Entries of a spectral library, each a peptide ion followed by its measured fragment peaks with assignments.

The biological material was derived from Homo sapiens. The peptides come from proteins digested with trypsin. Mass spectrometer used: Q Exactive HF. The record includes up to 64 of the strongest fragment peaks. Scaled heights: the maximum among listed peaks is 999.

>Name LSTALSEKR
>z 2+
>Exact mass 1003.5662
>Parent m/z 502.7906
|Peak|peak_mz|Abund|Annotation|
|:-:|:-:|:-:|:-:|
|1|110.072|77||
|2|112.087|162|imm(R-NH3)|
|3|116.071|46||
|4|120.081|63||
|5|129.103|230||
|6|130.050|100||
|7|136.076|45||
|8|145.097|48||
|9|147.113|58||
|10|158.093|63|y1-NH3|
|11|171.077|42||
|12|173.093|44||
|13|173.129|150|a2|
|14|175.119|811|y1|
|15|183.114|62|b2-H2O|
|16|187.145|84||
|17|189.088|80||
|18|199.072|107||
|19|199.181|52||
|20|201.124|131|b2|
|21|215.140|50||
|22|217.083|147||
|23|222.656|999||
|24|227.067|169||
|25|245.077|315||
|26|253.166|47||
|27|280.170|63||
|28|284.162|51|b3-H2O|
|29|288.204|114||
|30|298.140|43||
|31|303.215|82|y2|
|32|316.151|86||
|33|330.694|95||
|34|344.146|120||
|35|360.221|48||
|36|380.228|248||
|37|384.274|52||
|38|402.733|44|y7 2+|
|39|427.278|183||
|40|444.306|93||
|41|445.189|43||
|42|446.253|44|y8 2+|
|43|480.253|46||
|44|484.250|70||
|45|486.270|45||
|46|493.261|175||
|47|519.290|153|y4|
|48|542.306|176||
|49|559.333|57||
|50|565.312|50||
|51|600.350|71||
|52|618.361|62||
|53|632.375|165|y5|
|54|642.371|75||
|55|643.355|534||
|56|660.382|138||
|57|703.411|152|y6|
|58|742.424|133||
|59|804.461|147|y7|
|60|805.453|76||
|61|829.409|132||
|62|847.420|174||
|63|891.492|150|y8|
|64|988.440|46||
//
Match confidence: high